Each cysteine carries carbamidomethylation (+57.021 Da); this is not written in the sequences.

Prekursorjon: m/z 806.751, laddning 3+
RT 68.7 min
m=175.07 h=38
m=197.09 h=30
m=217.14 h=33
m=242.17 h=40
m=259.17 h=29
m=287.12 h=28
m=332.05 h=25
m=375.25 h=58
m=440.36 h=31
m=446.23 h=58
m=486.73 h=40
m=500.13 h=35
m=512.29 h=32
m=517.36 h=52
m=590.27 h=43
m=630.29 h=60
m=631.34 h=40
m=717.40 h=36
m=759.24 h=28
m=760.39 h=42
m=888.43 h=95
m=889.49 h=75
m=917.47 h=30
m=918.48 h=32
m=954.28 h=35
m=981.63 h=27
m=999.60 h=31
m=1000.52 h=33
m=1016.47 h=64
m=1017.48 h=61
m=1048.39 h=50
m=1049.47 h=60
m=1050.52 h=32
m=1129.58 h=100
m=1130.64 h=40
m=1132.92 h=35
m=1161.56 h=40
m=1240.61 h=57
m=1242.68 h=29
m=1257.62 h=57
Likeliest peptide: KLKSMEAEMIQLQEELAAAER
Conf.: almost certain, 99%
Modifications: none | Molecular formula: C102H176N28O35S2 | Calculated monoisotopic mass: 2417.2294 Da | Backbone bonds with an ion: 15 of 20 | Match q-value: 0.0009 | From protein: Myosin-9 (MYH9, P35579) | Residues the ladder does not order: K1-L2, K3-S4, M5-E6, A7-E8, A19-E20
Marked peaks:
175.07 → y1
375.25 → y3
446.23 → y4
517.36 → y5
259.17 → y5²⁺
630.29 → y6
759.24 → y7
888.43 → y8
1016.47 → y9
1129.58 → y10
1257.62 → y11
981.63 → y17²⁺
242.17 → b2
717.40 → b6
917.47 → b8
1048.39 → b9
1161.56 → b10
287.12 → y2-NH3
1130.64 → y10 iso1

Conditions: Taxonomy: Homo sapiens. Recorded for this sample: strain: U2OS; material: cell lysate immunoprecipitate; treatment: neocarzinostatin; time: 30 min; antibody: S2P-RNAPII; extract: immunoprecipitation, on-bead digestion. The peptides come from proteins digested with trypsin. The peptide ions were fragmented by HCD; the mass spectrometer was Orbitrap Fusion Lumos. MS2 resolution: low (0.5 m/z tolerance).